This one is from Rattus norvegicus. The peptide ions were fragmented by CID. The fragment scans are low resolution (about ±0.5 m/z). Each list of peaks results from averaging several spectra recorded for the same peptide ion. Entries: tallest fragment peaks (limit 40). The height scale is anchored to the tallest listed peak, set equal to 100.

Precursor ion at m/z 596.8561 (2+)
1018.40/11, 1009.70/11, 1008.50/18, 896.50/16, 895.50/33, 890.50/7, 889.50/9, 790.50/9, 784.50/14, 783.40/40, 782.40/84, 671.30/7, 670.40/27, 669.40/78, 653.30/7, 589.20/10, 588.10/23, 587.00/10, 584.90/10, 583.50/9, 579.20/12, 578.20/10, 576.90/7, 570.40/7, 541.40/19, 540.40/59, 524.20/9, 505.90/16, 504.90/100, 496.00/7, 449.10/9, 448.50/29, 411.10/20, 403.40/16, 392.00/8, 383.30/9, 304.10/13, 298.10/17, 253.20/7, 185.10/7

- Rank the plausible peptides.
  1. AILLLEHVER: 99%

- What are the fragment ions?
  - b2, 185.10
- b3, 298.10
- y2, 304.10
- a4, 383.30
- y6 2+, 392.00
- y3, 403.40
- b4, 411.10
- y7 2+, 448.50
- y8-H2O 2+, 496.00
- y8 2+, 504.90
- b5, 524.20
- y4, 540.40
- y4 isotope, 541.40
- prec-H2O 2+, 588.10
- b6, 653.30
- y5, 669.40
- y5 isotope, 670.40
- y6, 782.40
- y6 isotope, 783.40
- b7, 790.50
- b8, 889.50
- y7, 895.50
- y7 isotope, 896.50
- y8, 1008.50
- b9, 1018.40

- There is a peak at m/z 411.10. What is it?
  The ion observed at m/z 411.10 is b4. It represents the first 4 residues (AILL), charge 1+.

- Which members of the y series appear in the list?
  y2, y3, y4, y5, y6, y7 and y8.